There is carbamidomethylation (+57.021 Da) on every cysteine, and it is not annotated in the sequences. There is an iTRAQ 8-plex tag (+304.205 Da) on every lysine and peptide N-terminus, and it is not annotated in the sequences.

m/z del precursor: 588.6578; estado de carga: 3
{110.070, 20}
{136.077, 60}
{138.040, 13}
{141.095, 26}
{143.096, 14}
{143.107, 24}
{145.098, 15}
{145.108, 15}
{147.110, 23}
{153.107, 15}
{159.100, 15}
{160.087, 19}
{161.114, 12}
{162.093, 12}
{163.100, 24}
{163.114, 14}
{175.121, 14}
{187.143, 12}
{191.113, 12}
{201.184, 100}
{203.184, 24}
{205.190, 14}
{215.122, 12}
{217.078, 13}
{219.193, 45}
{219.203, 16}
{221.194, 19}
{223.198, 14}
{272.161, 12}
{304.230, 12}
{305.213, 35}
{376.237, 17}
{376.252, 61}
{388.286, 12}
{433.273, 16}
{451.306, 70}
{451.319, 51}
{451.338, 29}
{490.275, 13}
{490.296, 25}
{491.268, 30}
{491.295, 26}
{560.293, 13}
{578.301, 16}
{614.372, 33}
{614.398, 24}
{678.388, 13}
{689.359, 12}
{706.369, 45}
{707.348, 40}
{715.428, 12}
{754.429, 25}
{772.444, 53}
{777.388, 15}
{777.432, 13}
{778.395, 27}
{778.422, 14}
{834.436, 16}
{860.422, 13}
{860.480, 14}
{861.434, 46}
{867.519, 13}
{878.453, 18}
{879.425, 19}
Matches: {"AN(+0.98)SEATLGTYK": "strong, 95%"}
Formula: C63[13C]14H126N18[15N]2O26
Precursor error: -2.7 ppm
Matched intensity: 36%
Bond coverage: 10 of 10
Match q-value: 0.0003
Assigned peaks: 136.077: Imm-Y, 272.161: TLG internal, 305.213: whole tag, 376.252: b1, 451.319: y1, 491.268: b2, 560.293: b3-H2O, 578.301: b3, 614.372: y2, 707.348: b4, 715.428: y3, 754.429: y4-H2O, 772.444: y4, 778.395: b5, 861.434: b6-H2O, 867.519: y5-H2O, 879.425: b6

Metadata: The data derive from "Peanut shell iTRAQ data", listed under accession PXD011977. In terms of species, the sample is from Arachis hypogaea. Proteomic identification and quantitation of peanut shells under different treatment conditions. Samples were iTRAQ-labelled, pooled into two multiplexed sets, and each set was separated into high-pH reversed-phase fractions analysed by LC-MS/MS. Conditions of this sample: run type: fraction series; material: shell; extract: high-pH reversed-phase peptide fraction; itraq channels: mixed treatment conditions. Digestion of the proteins employed trypsin. Instrument used: TripleTOF 5600.